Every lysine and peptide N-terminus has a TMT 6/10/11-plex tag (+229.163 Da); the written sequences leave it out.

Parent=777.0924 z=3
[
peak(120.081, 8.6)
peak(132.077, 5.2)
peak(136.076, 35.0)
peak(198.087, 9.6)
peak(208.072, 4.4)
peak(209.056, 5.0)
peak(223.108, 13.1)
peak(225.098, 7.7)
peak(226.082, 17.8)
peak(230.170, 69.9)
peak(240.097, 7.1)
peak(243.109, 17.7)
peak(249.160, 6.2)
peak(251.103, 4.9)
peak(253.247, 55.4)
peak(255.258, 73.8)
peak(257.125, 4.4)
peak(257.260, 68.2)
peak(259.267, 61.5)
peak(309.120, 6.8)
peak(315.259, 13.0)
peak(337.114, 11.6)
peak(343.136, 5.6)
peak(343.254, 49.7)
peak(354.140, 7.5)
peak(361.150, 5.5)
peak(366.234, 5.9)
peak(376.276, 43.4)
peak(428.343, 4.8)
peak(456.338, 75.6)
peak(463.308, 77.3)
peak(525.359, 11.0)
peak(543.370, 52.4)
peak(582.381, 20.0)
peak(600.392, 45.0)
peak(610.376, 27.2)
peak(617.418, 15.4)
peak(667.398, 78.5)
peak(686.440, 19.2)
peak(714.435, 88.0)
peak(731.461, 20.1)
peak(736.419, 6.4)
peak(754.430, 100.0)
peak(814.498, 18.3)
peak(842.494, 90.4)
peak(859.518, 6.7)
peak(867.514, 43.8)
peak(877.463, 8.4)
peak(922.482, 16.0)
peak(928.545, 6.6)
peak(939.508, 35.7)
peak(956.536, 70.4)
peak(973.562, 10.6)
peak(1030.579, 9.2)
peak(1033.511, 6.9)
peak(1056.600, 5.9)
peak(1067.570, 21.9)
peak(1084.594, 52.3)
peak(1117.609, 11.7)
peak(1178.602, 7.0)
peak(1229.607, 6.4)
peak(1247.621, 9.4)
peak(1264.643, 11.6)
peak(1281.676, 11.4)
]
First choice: LLSGNQNQQSYLSGFSK
Estimated confidence: confident
Other candidates: none
Modified residues: only the fixed ones
Chemical formula: C97[13C]8H167N25[15N]2O32
Theoretical neutral mass: 2328.2480 Da
Precursor error: +3.2 ppm
Precursor neutral mass: 2328.255 Da
Peptide ends: one end was not made by the enzyme
Order not fixed by the main ion series: none
Peak identities:
mz,ion
754.43,y5
842.49,b6
714.44,b5
667.40,y4
463.31,y2
456.34,b2
956.54,b7
230.17,cleaved tag
543.37,b3
1084.59,b8
343.25,b1
600.39,b4
867.51,y6
376.28,y1
939.51,b7-17
136.08,imm. Y
610.38,y3
1067.57,b8-17
582.38,b4-18
686.44,a5
814.50,a6
243.11,internal-NQ
223.11,internal-SY-28
315.26,a1
1117.61,y8
1281.68,b10-18
525.36,b3-18
1030.58,y7
120.08,imm. F
928.55,a7
736.42,y5-18
1056.60,a8
251.10,internal-SY
428.34,a2
257.13,internal-QQ

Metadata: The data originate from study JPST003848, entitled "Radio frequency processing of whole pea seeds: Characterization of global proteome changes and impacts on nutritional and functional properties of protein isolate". In terms of species, the sample is from Lathyrus oleraceus subsp. oleraceus. Digestion was done with trypsin. Instrument of acquisition: Q Exactive.